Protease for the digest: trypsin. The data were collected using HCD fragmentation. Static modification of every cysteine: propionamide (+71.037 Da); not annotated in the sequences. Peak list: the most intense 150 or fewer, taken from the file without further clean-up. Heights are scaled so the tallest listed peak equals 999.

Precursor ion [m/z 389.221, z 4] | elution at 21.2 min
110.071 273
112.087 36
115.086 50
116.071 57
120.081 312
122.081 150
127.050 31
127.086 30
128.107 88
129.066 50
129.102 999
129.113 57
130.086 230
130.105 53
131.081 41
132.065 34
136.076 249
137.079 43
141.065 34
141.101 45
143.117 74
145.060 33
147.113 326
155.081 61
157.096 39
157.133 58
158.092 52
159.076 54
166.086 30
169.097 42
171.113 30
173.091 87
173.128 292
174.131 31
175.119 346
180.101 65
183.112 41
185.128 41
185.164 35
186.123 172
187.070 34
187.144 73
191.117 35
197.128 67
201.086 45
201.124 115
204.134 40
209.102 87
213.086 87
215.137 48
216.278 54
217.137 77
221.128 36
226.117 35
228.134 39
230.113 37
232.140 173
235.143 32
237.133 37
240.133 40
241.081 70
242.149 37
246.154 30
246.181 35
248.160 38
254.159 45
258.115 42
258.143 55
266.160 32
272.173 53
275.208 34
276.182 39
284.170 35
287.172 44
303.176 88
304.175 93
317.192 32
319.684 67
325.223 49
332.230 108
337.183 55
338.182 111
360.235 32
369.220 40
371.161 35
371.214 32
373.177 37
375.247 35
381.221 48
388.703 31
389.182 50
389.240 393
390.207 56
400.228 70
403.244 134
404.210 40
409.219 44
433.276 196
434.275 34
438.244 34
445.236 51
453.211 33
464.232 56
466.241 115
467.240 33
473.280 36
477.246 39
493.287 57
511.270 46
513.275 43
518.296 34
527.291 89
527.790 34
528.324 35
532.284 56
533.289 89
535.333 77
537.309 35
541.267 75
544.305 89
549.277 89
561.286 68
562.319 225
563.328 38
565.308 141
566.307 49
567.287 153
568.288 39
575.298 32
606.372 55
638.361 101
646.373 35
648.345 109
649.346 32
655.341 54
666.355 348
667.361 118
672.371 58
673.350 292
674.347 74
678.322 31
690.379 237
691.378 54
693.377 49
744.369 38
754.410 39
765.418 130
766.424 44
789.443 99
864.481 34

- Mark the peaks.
  110.071 imm. H, 129.102 y1-H2O+, 130.086 y1-NH3+, 130.105 y1-H2O+ 13C, 147.113 y1+, 173.128 a2+, 174.131 a2+ 13C, 183.112 b2-H2O+, 201.124 b2+, 230.113 int ATG, 240.133 int TGV-H2O, 258.143 int TGV, 275.208 y2+, 287.172 int TGK, 332.230 y3+, 337.183 y6-NH3++, 338.182 int TVH, 409.219 int TVHA, 433.276 y4+, 544.305 y5-H2O+, 562.319 y5+, 563.328 y5+ 13C, 638.361 a7+, 648.345 b7-H2O+, 649.346 b7-H2O+ 13C, 666.355 b7+, 667.361 b7+ 13C, 672.371 y6-H2O+, 673.350 y6-NH3+, 690.379 y6+, 691.378 y6+ 13C, 765.418 b8+, 766.424 b8+ 13C, 789.443 y7+

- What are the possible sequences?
  VTVHATGVVQETGKK (99%)

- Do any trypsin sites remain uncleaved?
  1 (after K14).

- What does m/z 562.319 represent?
  You are looking at y5+ at m/z 562.319, which corresponds to the last 5 residues (ETGKK), charge 1+.

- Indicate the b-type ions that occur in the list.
  b2, b7 and b8.

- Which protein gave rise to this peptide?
  peptidylprolyl isomerase (PANT1444_LOCUS9136, A0A7S0HK47, Phaeocystis antarctica), residues 30 to 44.